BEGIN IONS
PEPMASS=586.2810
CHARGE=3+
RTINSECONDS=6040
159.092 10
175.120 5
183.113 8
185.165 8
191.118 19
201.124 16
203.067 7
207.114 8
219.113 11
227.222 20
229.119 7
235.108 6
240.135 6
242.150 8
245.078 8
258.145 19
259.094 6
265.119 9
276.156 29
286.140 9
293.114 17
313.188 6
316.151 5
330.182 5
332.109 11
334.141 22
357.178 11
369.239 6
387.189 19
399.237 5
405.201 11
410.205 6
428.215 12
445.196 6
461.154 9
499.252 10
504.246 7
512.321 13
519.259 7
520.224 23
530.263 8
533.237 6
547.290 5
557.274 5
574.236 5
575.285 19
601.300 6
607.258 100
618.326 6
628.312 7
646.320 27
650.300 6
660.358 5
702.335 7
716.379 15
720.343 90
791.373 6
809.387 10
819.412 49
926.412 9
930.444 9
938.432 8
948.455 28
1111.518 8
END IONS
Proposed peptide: FADLGAAYEVLSDEEK
Match probability: 99%
Precursor mass error: +0.5 ppm
Observed mass: 1755.821 Da
Fragment ions: 607.258 is y5; 720.343 is y6; 819.412 is y7; 276.156 is y2; 948.455 is y8; 646.320 is b7; 520.224 is y4; 334.141 is b3; 575.285 is b6; 387.189 is y3-H2O; 191.118 is a2; 258.145 is y2-H2O; 293.114 is internal YE; 201.124 is internal LS; 219.113 is b2; 357.178 is internal ADLG; 405.201 is y3; 332.109 is internal SDE; 809.387 is b8; 286.140 is internal DLG; 930.444 is y8-H2O; 461.154 is internal SDEE; 265.119 is internal YE-CO; 938.432 is b9; 207.114 is internal AY-CO; 245.078 is internal DE; 183.113 is internal LS-H2O; 1111.518 is y9; 242.150 is internal LGA; 203.067 is internal SD; 628.312 is b7-H2O; 229.119 is internal DL; 702.335 is y6-H2O; 504.246 is b5; 259.094 is internal EE; 445.196 is internal LSDE; 313.188 is internal LGAA; 235.108 is internal AY; 410.205 is y7(2+); 791.373 is b8-H2O; 618.326 is a7; 557.274 is b6-H2O; 547.290 is a6; 316.151 is internal LSD

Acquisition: The sample derives from Danio rerio. Enzyme used for proteolysis: trypsin. For these spectra the fragmentation method was HCD.